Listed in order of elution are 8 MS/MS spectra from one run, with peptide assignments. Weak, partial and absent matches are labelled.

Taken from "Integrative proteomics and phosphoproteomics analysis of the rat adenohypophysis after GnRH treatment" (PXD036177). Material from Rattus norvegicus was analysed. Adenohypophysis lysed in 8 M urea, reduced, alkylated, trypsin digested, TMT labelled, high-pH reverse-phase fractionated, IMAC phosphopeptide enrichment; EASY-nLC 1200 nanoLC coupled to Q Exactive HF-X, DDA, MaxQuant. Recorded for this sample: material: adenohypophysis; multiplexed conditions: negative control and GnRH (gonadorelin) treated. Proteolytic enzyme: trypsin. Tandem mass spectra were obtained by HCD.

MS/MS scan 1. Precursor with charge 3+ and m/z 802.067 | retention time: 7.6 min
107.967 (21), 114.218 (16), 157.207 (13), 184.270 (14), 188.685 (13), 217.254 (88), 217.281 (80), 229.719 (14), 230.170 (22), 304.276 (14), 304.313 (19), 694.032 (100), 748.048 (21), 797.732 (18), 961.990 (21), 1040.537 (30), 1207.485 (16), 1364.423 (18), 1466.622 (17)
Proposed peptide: none found

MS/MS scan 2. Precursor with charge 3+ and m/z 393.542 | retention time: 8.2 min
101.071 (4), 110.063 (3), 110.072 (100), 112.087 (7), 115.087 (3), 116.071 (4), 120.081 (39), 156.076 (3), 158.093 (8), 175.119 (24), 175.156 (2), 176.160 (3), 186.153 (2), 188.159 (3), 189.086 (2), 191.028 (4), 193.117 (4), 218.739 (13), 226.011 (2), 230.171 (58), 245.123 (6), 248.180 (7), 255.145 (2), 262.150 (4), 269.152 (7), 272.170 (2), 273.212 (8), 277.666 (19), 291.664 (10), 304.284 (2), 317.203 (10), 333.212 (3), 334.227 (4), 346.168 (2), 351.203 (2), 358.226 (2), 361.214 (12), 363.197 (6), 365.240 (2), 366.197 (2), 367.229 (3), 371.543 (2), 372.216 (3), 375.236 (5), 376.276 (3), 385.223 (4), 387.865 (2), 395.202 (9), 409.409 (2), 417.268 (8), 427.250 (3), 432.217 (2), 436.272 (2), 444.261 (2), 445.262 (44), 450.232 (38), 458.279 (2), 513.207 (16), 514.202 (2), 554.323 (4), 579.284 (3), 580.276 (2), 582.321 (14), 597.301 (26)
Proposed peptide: (tmt)-SQHFSTSR
Certainty: high, 95%
Formula: C47[13C]4H80N15[15N]O16 | Monoisotopic mass: 1177.6043 Da | From protein: BBSome complex member BBS2 (Bbs2, Q99MH9)
Marked peaks: immonium H at 110.072, intact tag at 230.171, b(2) at 445.262, immonium F at 120.081, y(4) at 450.232, y(5) at 597.301, y(1) at 175.119, b(3) at 582.321, b(3)(2+) at 291.664, b(1) at 317.203, a(2) at 417.268, y(1)-NH3 at 158.093, immonium R-NH3 at 112.087, y(2)-NH3 at 245.123, y(3) at 363.197, a(3) at 554.323, immonium Q at 101.071, y(2) at 262.150, y(5)-H2O at 579.284, b(2)-H2O at 427.250, y(5)-NH3 at 580.276, int. ST at 189.086, y(4)-H2O at 432.217, p-NH3(3+) at 387.865

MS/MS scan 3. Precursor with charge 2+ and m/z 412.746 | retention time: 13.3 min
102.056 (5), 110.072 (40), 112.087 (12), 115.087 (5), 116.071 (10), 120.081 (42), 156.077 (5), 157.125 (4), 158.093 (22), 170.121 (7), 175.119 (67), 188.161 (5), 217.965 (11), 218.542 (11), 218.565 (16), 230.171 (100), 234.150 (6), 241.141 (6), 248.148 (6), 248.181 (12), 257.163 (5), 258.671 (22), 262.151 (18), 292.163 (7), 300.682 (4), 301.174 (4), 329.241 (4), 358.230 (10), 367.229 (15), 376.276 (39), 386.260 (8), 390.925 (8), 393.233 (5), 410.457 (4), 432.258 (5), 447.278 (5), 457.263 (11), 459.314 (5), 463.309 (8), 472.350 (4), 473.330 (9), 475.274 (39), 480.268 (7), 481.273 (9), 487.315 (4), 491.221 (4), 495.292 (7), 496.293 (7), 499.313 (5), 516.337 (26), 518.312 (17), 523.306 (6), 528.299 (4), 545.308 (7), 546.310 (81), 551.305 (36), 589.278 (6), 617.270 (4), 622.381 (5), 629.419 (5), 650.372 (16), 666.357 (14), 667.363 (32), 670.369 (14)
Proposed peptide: unknown

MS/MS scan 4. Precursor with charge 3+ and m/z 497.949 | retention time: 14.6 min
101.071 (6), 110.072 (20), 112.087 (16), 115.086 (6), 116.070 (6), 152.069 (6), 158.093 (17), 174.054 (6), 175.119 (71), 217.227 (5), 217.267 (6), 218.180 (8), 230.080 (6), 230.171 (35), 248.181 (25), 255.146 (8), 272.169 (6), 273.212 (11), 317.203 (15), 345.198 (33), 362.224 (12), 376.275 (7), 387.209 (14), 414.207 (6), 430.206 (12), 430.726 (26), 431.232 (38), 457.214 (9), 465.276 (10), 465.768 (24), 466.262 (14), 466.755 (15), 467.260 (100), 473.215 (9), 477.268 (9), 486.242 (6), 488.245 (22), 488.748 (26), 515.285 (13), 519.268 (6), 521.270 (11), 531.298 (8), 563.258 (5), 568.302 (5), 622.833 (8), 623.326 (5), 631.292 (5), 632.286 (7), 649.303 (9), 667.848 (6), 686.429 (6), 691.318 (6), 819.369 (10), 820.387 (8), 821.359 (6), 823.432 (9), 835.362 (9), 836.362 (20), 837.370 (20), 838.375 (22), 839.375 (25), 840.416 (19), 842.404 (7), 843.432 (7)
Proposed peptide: none found

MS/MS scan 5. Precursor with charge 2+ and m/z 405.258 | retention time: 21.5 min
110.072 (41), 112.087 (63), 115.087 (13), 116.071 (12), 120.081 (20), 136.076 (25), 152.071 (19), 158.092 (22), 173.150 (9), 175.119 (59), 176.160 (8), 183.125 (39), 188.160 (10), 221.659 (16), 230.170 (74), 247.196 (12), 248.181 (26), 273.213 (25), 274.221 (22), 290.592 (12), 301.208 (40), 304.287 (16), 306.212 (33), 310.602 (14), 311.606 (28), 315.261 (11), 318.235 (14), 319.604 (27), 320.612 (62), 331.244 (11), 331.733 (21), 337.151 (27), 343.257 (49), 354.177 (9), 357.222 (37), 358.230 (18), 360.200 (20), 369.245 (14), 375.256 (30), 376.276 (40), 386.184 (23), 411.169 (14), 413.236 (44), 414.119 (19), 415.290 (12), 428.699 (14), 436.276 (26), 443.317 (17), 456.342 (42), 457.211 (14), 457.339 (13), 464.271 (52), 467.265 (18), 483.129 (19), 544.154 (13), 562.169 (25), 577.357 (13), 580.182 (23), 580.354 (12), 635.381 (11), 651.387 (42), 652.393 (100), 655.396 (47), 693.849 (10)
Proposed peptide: no peptide assigned

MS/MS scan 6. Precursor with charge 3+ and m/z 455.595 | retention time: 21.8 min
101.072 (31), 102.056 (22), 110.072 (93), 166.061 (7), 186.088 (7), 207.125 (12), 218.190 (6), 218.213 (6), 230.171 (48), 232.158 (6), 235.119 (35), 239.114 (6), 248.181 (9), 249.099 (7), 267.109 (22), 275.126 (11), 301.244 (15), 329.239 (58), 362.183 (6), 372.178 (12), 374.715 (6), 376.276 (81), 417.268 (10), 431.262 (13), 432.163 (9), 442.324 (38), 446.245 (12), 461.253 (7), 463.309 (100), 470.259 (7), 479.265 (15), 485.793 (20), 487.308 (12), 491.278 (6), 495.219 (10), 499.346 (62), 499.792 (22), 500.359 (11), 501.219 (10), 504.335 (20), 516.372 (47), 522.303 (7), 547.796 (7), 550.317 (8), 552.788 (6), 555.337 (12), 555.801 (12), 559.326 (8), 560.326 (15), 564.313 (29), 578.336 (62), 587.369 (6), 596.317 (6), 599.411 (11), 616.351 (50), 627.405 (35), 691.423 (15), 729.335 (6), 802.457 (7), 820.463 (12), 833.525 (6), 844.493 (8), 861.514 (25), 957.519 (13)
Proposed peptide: none found

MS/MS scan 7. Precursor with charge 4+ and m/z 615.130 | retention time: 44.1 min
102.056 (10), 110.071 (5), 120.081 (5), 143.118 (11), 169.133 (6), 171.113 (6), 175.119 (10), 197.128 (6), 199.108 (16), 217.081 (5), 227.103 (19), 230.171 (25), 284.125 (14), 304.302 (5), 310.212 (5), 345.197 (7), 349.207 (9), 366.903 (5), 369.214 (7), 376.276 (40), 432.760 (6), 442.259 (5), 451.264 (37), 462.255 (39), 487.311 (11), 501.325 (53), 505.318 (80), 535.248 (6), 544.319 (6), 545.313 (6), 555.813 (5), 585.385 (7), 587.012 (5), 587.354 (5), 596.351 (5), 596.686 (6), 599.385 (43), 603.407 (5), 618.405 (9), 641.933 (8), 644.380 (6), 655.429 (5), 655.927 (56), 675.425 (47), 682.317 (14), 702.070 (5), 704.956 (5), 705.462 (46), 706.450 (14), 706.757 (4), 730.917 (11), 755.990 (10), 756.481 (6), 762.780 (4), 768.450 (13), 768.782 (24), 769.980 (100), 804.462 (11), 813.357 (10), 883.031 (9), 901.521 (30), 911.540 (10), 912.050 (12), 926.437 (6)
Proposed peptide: (tmt)-DTVVK(tmt)TLLVEPEGIEK(tmt)
Certainty: high, 90%
Formula: C103[13C]12H196N21[15N]3O33 | Monoisotopic mass: 2456.4710 Da | From protein: Alpha-2-macroglobulin-like 1 (A2ml1, D3ZS19)
Marked peaks: b(10)-H2O(2+) at 769.980, y(2) at 505.318, b(8)-H2O(2+) at 655.927, b(5)(2+) at 501.325, y(4) at 675.425, b(9)-H2O(2+) at 705.462, b(7)-H2O(2+) at 599.385, y(1) at 376.276, y(6)(2+) at 451.264, y(6) at 901.521, intact tag at 230.171, int. EP at 227.103, int. EP-CO at 199.108, int. PEG at 284.125, b(13)-H2O(2+) M+1 at 912.050, y(5) at 804.462, int. GI-CO at 143.118, y(2)-H2O at 487.311, immonium E at 102.056, b(13)-H2O(2+) at 911.540, y(3) at 618.405, b(12)-H2O(2+) at 883.031, b(1) at 345.197, b(4) at 644.380, int. GI at 171.113, b(3) at 545.313, y(6)-H2O(2+) at 442.259

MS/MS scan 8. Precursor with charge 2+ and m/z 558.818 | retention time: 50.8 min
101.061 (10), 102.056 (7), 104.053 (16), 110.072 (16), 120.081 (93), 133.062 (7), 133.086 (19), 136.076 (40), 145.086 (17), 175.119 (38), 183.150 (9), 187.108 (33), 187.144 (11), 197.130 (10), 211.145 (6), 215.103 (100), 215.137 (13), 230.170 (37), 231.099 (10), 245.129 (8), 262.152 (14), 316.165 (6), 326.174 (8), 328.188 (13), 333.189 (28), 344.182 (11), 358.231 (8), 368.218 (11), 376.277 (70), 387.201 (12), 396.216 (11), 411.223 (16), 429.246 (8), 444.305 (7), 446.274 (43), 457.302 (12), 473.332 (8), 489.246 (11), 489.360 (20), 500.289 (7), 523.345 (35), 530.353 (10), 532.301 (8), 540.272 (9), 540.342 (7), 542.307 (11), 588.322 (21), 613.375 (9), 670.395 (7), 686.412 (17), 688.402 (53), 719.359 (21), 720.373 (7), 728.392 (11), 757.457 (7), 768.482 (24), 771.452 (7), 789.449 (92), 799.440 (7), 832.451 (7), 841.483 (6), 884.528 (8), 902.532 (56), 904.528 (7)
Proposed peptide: no confident match